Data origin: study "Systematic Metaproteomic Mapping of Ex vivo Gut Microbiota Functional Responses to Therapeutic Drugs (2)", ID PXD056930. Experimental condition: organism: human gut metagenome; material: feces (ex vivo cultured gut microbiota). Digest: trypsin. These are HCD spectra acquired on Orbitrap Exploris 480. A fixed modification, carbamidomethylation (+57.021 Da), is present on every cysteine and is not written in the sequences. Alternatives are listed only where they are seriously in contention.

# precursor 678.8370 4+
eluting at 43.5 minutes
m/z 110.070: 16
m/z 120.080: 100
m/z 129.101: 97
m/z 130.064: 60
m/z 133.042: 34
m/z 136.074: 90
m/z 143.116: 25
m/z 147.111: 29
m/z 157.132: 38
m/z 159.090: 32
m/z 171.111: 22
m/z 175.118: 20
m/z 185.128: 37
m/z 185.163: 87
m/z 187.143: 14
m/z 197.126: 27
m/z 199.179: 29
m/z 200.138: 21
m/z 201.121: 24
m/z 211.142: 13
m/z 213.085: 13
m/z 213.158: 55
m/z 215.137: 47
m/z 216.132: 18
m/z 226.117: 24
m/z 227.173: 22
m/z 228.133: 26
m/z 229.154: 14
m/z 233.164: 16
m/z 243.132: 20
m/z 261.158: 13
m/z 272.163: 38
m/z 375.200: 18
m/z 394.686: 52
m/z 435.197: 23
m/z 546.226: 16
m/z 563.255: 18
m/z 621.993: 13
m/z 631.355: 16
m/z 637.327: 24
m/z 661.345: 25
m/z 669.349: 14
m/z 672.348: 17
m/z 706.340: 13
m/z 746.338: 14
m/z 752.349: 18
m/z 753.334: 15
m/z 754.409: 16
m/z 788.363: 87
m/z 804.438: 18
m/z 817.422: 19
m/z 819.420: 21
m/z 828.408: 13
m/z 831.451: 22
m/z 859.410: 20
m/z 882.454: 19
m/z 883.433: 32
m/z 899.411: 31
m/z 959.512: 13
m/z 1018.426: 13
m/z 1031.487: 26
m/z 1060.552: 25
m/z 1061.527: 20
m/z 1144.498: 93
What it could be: {"SKEIVDISGLTHGIGWCAPQQGACK": "highly likely"}
Modifications: only the fixed ones
Theoretical neutral mass: 2711.3160 Da
Explained intensity: 26%
Order not shown by the fragments: S1-K2, E3-I4, V5-D6, I7-G13, I14-A18, P19-Q20, G22-C24
Labelled peaks: 110.070 -> Imm-H; 129.101 -> y1-H2O; 133.042 -> Imm-C(cam); 147.111 -> y1; 159.090 -> Imm-W; 216.132 -> b2; 228.133 -> int GIG; 394.686 -> y7 2+; 435.197 -> y4; 546.226 -> y5-NH3; 563.255 -> y5; 669.349 -> b13 2+; 672.348 -> b6; 752.349 -> y21 3+; 788.363 -> y7